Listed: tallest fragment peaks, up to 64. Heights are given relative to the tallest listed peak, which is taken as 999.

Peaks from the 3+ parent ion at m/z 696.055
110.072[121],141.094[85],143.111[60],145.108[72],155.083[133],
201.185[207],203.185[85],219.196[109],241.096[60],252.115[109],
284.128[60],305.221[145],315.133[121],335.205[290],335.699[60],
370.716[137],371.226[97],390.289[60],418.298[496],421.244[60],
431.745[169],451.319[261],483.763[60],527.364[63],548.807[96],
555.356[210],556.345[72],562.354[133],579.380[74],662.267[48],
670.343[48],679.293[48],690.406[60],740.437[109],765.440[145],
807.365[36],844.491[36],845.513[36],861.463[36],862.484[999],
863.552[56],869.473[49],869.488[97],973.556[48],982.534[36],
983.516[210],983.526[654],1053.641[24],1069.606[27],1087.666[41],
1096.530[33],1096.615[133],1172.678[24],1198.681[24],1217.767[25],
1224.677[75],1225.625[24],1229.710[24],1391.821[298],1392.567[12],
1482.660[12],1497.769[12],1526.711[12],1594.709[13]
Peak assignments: y1 +K[+304.2054] = 451.319, y2 +Q = 579.380, y4 +GE = 765.440, y5 +P = 862.484, y5²⁺ = 431.745, b1 +[+304.2054]-I = 418.298, b2 +H = 555.356, b3²⁺ +N = 335.205, b4 +A = 740.437, b4²⁺ = 370.716, b5 +E = 869.473, b6 +N = 983.526, b7 +I = 1096.615, b7²⁺ = 548.807, b8 +Q = 1224.677, y2-NH3 = 562.354, y3-H2O = 690.406, y5-H2O = 844.491, a2 = 527.364, internal PG = 155.083, internal NAE = 315.133, imm. H = 110.072
Best hit: [+304.2054]-IHNAENIQPGEQK[+304.2054]
How sure: high, 99%
Monoisotopic mass: 2085.1428 Da
Explained intensity: 63%
Cleavages seen: 11 of 12
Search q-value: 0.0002
Protein match: Eukaryotic translation initiation factor 4 gamma 1 (EIF4G1, Q04637)
Residues: 581-593
Taxon: Homo sapiens
Precursor neutral mass: 2085.143 Da
Stretches of unproven order: G10-E11

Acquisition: The biological source of the sample is Homo sapiens. Conditions of this sample: strain: Calu-3; material: cells. Peptides were produced with trypsin as the protease. Spectra from TripleTOF 5600.